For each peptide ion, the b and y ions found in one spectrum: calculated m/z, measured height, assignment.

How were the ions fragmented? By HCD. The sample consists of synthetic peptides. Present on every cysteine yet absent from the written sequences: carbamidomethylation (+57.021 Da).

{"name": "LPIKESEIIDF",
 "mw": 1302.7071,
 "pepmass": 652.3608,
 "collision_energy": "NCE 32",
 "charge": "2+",
 "peak_list": [[166.086, 99.0, "y1"], [211.144, 16.0, "b2"], [281.113, 80.0, "y2"], [324.228, 6.0, "b3"], [394.197, 7.0, "y3"], [399.224, 13.0, "b7(2+)"], [452.323, 7.0, "b4"], [455.766, 10.0, "b8(2+)"], [507.281, 3.0, "y4"], [512.308, 2.0, "b9(2+)"], [569.821, 6.0, "b10(2+)"], [581.366, 9.0, "b5"], [595.819, 3.0, "y10(2+)"], [668.398, 5.0, "b6"], [797.440, 78.0, "b7"], [910.524, 100.0, "b8"], [980.494, 4.0, "y8"], [1023.608, 24.0, "b9"], [1138.635, 11.0, "b10"]]}

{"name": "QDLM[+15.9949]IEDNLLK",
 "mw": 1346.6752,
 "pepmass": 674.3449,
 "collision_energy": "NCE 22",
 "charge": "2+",
 "peak_list": [[147.113, 33.0, "y1"], [244.093, 33.0, "b2"], [260.197, 24.0, "y2"], [357.177, 26.0, "b3"], [373.281, 6.0, "y3"], [496.260, 33.0, "y8(2+)"], [504.212, 20.0, "b4"], [552.802, 32.0, "y9(2+)"], [602.351, 36.0, "y5"], [610.316, 2.0, "y10(2+)"], [617.296, 11.0, "b5"], [731.393, 100.0, "y6"], [746.339, 4.0, "b6"], [844.477, 74.0, "y7"], [861.366, 3.0, "b7"], [975.409, 2.0, "b8"], [991.513, 29.0, "y8"], [1088.493, 3.0, "b9"], [1104.597, 19.0, "y9"], [1201.577, 4.0, "b10"], [1219.624, 5.0, "y10"]]}

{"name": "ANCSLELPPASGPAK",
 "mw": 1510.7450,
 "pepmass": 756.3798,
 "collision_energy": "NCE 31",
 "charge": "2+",
 "peak_list": [[147.113, 3.0, "y1"], [186.087, 4.0, "b2"], [315.203, 2.0, "y3"], [346.118, 6.0, "b3"], [372.224, 4.0, "y4"], [433.150, 3.0, "b4"], [459.256, 6.0, "y5"], [530.293, 2.0, "y6"], [546.234, 2.0, "b5"], [627.346, 5.0, "y7"], [675.277, 4.0, "b6"], [724.399, 100.0, "y8"], [788.361, 4.0, "b7"], [837.483, 21.0, "y9"], [966.525, 20.0, "y10"], [1079.609, 11.0, "y11"], [1166.642, 9.0, "y12"]]}

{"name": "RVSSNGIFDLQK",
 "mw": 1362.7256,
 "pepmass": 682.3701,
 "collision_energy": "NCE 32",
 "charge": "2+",
 "peak_list": [[147.113, 26.3, "y1"], [275.171, 15.8, "y2"], [357.698, 5.3, "b7(2+)"], [388.255, 18.4, "y3"], [488.746, 5.3, "b9(2+)"], [503.282, 7.9, "y4"], [544.284, 2.6, "b5"], [601.305, 15.8, "b6"], [650.351, 7.9, "y5"], [714.389, 31.6, "b7"], [861.458, 15.8, "b8"], [976.485, 100.0, "b9"], [1089.569, 26.3, "b10"], [1217.627, 23.7, "b11"]]}